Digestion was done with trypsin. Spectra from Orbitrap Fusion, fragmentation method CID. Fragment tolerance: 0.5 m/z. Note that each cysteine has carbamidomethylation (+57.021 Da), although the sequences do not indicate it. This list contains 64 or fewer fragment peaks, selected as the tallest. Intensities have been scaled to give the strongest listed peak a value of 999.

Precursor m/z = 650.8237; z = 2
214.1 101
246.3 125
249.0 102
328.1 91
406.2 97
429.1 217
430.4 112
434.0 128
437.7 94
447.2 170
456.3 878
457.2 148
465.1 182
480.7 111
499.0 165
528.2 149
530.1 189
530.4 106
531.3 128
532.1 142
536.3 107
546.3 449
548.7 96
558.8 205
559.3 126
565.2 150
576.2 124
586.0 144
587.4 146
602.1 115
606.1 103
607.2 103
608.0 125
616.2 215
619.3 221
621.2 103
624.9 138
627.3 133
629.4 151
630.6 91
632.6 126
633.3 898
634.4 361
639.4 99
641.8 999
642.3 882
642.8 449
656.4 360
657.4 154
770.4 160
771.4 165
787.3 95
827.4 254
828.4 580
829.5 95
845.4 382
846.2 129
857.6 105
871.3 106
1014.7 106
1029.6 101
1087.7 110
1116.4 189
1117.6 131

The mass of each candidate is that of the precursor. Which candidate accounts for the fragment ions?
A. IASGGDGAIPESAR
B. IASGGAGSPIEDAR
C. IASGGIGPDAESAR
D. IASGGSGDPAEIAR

D - IASGGSGDPAEIAR. b and y ions with a match: 6 for A, 6 for B, 5 for C and 9 for D.

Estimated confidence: 99%
Fragment matches: 530.1 = b7, 558.8 = y12^2, 559.3 = y5, 627.3 = b8-H2O, 641.8 = prec-H2O^2, 656.4 = y6, 657.4 = y6 isotope, 771.4 = y7, 828.4 = y8, 829.5 = y8 isotope, 1029.6 = y11, 1116.4 = y12